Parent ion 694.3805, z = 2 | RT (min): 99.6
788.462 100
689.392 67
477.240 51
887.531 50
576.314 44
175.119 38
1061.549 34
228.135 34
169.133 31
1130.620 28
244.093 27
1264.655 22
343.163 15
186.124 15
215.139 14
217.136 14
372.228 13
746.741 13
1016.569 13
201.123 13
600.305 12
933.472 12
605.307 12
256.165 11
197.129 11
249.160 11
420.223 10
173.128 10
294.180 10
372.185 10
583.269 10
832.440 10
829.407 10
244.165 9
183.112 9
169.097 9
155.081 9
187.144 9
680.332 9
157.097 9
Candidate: SGINEVVLVGGSTR - firm
Mods: none
Chemical formula: C58H102N18O21
Calculated mass: 1386.7467 Da
Mass error: -0.2 ppm
Share of listed intensity explained: 62%
Stretches of unproven order: S1-I3, G11-T13
Annotated peaks: 175.119 -> y(1), 420.223 -> y(4), 477.240 -> y(5), 576.314 -> y(6), 689.392 -> y(7), 788.462 -> y(8), 887.531 -> y(9), 1016.569 -> y(10), 1130.620 -> y(11), 372.185 -> b(4), 600.305 -> b(6), 583.269 -> b(6)-NH3, 157.097 -> int. VG, 228.135 -> int. IN, 244.093 -> int. NE, 343.163 -> int. NEV

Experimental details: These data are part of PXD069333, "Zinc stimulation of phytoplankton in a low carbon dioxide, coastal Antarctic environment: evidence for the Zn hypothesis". Protease: trypsin. Spectrometer: Orbitrap Fusion.